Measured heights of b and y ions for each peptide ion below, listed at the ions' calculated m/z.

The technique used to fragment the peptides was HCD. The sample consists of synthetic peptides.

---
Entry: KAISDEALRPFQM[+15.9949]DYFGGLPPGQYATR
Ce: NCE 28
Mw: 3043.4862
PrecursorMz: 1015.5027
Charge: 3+
mz_values: [175.119,200.139,313.223,396.704,445.230,510.267,515.282,644.325,695.347,752.385,792.400,809.898,828.446,889.453,891.430,964.964,982.454,984.547,993.475,1002.537,1021.986,1059.558,1078.528,1116.580,1165.573,1263.648,1265.613,1323.126,1366.642,1423.184,1426.711,1458.703]
intensity_values: [0.10,0.06,0.07,0.03,0.53,0.04,0.06,0.03,0.03,0.03,0.19,0.10,0.06,1.00,0.13,0.09,0.03,0.18,0.03,0.04,0.15,0.07,0.13,0.24,0.03,0.12,0.10,0.06,0.13,0.10,0.16,0.07]
ann: ["y1","b2","b3","y7(2+)","y8(2+)","y4","b5","b6","y6","b13(2+)","y7","b14(2+)","b8","y8","b15(2+)","b16(2+)","y17(2+)","b9","b17(2+)","y9","b18(2+)","y10","b19(2+)","y11","y20(2+)","y12","y22(2+)","y23(2+)","y24(2+)","y25(2+)","y13","y26(2+)"]

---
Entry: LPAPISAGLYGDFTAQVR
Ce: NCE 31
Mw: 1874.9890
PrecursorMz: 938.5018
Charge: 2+
mz_values: [211.144,282.181,379.234,650.387,707.409,721.399,797.915,881.960,893.448,1056.511,1169.595,1226.616,1297.654,1384.686,1497.770,1594.822,1665.859]
intensity_values: [0.54,0.20,0.24,0.10,0.10,0.42,0.60,0.16,0.55,0.71,0.27,0.91,0.45,1.00,0.17,0.58,0.30]
ann: ["b2","b3","b4","b7","b8","y6","y15(2+)","y17(2+)","y8","y9","y10","y11","y12","y13","y14","y15","y16"]

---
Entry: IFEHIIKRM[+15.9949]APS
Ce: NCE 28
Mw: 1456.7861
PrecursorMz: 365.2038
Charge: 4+
mz_values: [106.050,203.103,261.160,274.140,353.189,356.871,399.885,409.731,419.238,448.908,466.273,519.316,527.261,534.803,577.276,599.324,640.345,705.371,818.455,931.539]
intensity_values: [0.06,0.32,0.02,0.02,0.03,0.38,0.07,0.11,0.02,1.00,0.29,0.20,0.06,0.71,0.03,0.28,0.02,0.05,0.08,0.04]
ann: ["y1","y2","b2","y3","y6(2+)","y9(3+)","y10(3+)","y7(2+)","b10(3+)","y11(3+)","y8(2+)","b8(2+)","b4","y9(2+)","y5","y10(2+)","b5","y6","y7","y8"]

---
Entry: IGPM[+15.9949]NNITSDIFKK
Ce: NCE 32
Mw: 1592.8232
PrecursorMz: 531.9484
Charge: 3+
mz_values: [147.113,171.113,268.184,275.208,369.213,415.201,419.737,422.276,529.244,535.360,643.287,650.387,663.840,712.366,737.419,740.877,756.371,838.467,951.551,1179.637]
intensity_values: [0.09,0.06,0.02,0.17,0.08,0.08,0.09,0.18,0.08,0.15,0.47,0.14,0.02,0.11,0.57,0.18,0.06,1.00,0.04,0.02]
ann: ["y1","b2","y4(2+)","y2","y6(2+)","b4","y7(2+)","y3","b5","y4","b6","y5","y11(2+)","y12(2+)","y6","y13(2+)","b7","y7","y8","y10"]

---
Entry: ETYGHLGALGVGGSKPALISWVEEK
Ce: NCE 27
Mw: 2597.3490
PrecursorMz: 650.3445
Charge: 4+
mz_values: [147.113,203.103,231.098,276.155,345.676,389.193,405.198,415.196,445.735,471.738,500.248,504.266,533.963,549.783,586.322,588.241,690.346,701.325,716.732,722.396,735.739,750.906,758.347,777.378,790.094,798.412,800.441,823.776,828.951,829.384,854.954,885.493,890.462,911.497,942.468,949.523,999.489,1074.583,1098.558,1171.636]
intensity_values: [0.04,0.03,0.03,0.06,0.02,0.04,0.05,0.02,0.02,0.02,0.05,0.11,0.02,0.01,0.03,0.02,0.11,0.02,0.01,0.10,0.02,1.00,0.01,0.36,0.09,0.03,0.12,0.02,0.32,0.06,0.09,0.03,0.07,0.01,0.06,0.02,0.17,0.01,0.02,0.13]
ann: ["y1","y3(2+)","b2","y2","y5(2+)","y6(2+)","y3","b8(2+)","y7(2+)","b9(2+)","b10(2+)","y4","y15(3+)","b11(2+)","y10(2+)","b5","y5","b6","y21(3+)","y13(2+)","y22(3+)","y14(2+)","b7","y6","y23(3+)","b17(2+)","y15(2+)","y24(3+)","y16(2+)","b8","b18(2+)","y17(2+)","y7","b19(2+)","b9","y19(2+)","b10","y9","b11","y10"]

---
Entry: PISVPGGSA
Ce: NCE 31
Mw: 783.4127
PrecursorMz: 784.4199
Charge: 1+
mz_values: [211.144,291.130,298.176,388.183,397.245,487.251]
intensity_values: [0.09,0.02,0.20,1.00,0.07,0.05]
ann: ["b2","y4","b3","y5","b4","y6"]

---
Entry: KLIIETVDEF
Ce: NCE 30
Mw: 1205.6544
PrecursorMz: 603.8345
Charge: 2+
mz_values: [166.086,242.186,295.129,355.270,410.156,468.354,509.224,597.397,698.445,797.513,912.540,1041.583]
intensity_values: [1.00,0.03,0.09,0.18,0.05,0.25,0.04,0.17,0.20,0.26,0.44,0.36]
ann: ["y1","b2","y2","b3","y3","b4","y4","b5","b6","b7","b8","b9"]

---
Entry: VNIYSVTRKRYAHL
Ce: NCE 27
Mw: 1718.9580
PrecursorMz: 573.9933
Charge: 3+
mz_values: [132.102,214.119,327.203,615.857,697.389,753.931,794.939,810.952]
intensity_values: [0.03,0.52,0.06,0.26,0.87,1.00,0.10,0.87]
ann: ["y1","b2","b3","y10(2+)","y11(2+)","y12(2+)","b13(2+)","y13(2+)"]

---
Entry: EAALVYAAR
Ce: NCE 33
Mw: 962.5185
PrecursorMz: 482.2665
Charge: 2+
mz_values: [175.119,201.087,246.156,272.124,317.193,385.208,480.257,579.325,692.409,763.446,834.483]
intensity_values: [0.12,0.17,0.05,0.17,0.17,0.03,1.00,0.93,0.33,0.34,0.04]
ann: ["y1","b2","y2","b3","y3","b4","y4","y5","y6","y7","y8"]

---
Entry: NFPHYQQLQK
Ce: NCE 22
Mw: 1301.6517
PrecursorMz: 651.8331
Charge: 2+
mz_values: [147.113,262.119,275.171,359.171,458.209,472.751,496.230,516.314,521.277,594.812,644.373,659.294,807.436,915.411,944.495,1028.495,1041.548,1156.553]
intensity_values: [0.03,0.09,0.02,0.02,0.01,0.02,0.02,0.01,1.00,0.07,0.02,0.01,0.06,0.02,0.04,0.03,0.22,0.04]
ann: ["y1","b2","y2","b3","b7(2+)","y7(2+)","b4","y4","y8(2+)","y9(2+)","y5","b5","y6","b7","y7","b8","y8","b9"]

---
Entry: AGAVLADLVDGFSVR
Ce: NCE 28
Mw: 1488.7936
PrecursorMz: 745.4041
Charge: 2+
mz_values: [129.066,175.119,200.103,274.187,299.171,361.219,412.255,483.293,508.288,565.309,596.322,598.320,645.856,680.336,711.404,779.405,810.472,892.489,925.499,1007.516,1078.553,1129.589,1191.637,1290.705]
intensity_values: [0.03,0.07,0.45,0.04,0.70,0.18,0.47,0.25,0.05,0.34,0.05,0.18,0.05,0.49,0.16,0.52,0.08,0.28,0.03,0.70,1.00,0.02,0.65,0.03]
ann: ["b2","y1","b3","y2","b4","y3","b5","b6","y4","y5","y11(2+)","b7","y12(2+)","y6","b8","y7","b9","y8","b10","y9","y10","b12","y11","y12"]